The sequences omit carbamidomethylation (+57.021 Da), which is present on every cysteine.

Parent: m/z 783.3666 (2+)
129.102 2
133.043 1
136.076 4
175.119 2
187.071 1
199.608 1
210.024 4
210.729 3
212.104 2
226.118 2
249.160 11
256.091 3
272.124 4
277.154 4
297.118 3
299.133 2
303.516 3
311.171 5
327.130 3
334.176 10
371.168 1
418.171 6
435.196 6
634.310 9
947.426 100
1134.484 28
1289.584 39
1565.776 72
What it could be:
  LYGVDAPESAQQCK: very likely, 90%
Elemental formula: C66H104N18O24S
Monoisotopic mass: 1564.7192 Da
Precursor error: -0.3 ppm
Intensity explained: 57%
Cleavages seen: 4 of 13
Taxon: Chlamydomonas reinhardtii
Neutral mass: 1564.719 Da
Stretches of unproven order: L1-Y2, V4-A6, P7-Q11, Q12-K14
Identified fragments:
y1-H2O	129.10
imm(C(cam))	133.04
imm(Y)	136.08
DA internal	187.07
a2	249.16
GVD internal	272.12
b2	277.15
b3	334.18
y3-NH3	418.17
y3	435.20
y8	947.43
y12	1289.58

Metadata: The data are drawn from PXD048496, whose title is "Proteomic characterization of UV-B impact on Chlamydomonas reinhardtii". This one is from Chlamydomonas reinhardtii. Conditions of this sample: material: cells, membrane-enriched pellet; treatment: UV-B; time: 16 h; medium: High Salt Medium. Digestion of the proteins employed trypsin. Mass spectrometer used: Q Exactive HF.